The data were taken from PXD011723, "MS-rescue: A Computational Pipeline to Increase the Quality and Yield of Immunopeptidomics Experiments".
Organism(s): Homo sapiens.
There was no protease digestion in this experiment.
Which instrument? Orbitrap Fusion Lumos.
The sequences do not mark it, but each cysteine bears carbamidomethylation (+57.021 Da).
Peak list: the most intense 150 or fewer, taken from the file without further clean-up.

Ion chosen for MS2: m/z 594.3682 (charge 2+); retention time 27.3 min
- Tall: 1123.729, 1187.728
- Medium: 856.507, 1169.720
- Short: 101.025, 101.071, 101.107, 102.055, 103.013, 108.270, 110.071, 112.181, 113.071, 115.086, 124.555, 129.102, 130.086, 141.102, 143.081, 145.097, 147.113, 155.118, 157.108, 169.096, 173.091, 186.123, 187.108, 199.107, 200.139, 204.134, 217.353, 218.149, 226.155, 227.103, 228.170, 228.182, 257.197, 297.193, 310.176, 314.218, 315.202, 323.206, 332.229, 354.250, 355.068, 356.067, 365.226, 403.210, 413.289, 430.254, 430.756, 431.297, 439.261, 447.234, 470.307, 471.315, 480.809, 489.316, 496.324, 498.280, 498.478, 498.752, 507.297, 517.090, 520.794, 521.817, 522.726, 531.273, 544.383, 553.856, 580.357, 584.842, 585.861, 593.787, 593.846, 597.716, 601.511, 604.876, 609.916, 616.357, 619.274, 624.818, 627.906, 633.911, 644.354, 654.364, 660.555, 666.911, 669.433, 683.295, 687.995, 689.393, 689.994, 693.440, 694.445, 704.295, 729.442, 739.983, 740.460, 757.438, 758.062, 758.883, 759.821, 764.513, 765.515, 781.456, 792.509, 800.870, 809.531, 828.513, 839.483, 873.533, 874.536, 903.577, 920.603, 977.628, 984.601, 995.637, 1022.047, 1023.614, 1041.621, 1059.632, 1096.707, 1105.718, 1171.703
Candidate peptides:
1) RVM[Oxidation]QIIVKGK | 99%
Modifications: oxidation on M3
Formula: C52H98N16O13S
Calculated monoisotopic mass: 1186.7220 Da
Bond coverage: 7 of 9
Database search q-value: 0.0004
Species: Homo sapiens
Assigned peaks:
* 101.071 = imm Q
* 101.107 = imm K
* 129.102 = y1-18
* 130.086 = y1-17
* 147.113 = y1
* 186.123 = y2-18
* 187.108 = y2-17
* 204.134 = y2
* 228.182 = a2
* 314.218 = y3-18
* 315.202 = y3-17
* 332.229 = y3
* 403.210 = b3
* 413.289 = y4-18
* 431.297 = y4
* 531.273 = b4
* 544.383 = y5
* 580.357 = b5-64
* 616.357 = a5
* 644.354 = b5
* 693.440 = b6-64
* 694.445 = b6-64 isotope
* 729.442 = a6
* 757.438 = b6
* 792.509 = b7-64
* 828.513 = a7
* 839.483 = b7-17
* 856.507 = b7
* 920.603 = b8-64
* 977.628 = b9-64
* 984.601 = b8
* 1023.614 = b9-18
* 1041.621 = b9
* 1187.728 = precursor